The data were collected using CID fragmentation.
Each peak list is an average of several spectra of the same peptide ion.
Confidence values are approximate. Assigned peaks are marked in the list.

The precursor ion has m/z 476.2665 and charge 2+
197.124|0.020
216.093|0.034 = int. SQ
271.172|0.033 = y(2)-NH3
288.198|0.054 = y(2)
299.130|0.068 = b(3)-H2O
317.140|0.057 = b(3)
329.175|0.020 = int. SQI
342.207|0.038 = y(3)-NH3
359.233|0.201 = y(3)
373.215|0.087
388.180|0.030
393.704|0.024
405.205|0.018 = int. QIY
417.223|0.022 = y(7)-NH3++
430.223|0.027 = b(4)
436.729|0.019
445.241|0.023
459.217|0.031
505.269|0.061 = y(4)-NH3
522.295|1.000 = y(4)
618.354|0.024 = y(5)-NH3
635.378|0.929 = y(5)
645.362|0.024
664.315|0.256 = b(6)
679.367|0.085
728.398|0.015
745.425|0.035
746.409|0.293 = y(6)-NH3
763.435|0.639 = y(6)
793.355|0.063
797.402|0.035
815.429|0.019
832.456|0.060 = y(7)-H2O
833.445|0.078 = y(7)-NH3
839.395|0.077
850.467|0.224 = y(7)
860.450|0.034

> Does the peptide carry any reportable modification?
Modifications to report: none.

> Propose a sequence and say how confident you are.
#1 TSQIYAIR 99%

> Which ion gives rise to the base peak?
Peak at m/z 522.295, assigned y(4): the last 4 residues (YAIR), charge 1+.

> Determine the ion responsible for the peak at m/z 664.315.
The ion at m/z 664.315 is b(6), corresponding to the first 6 residues (TSQIYA), charge 1+.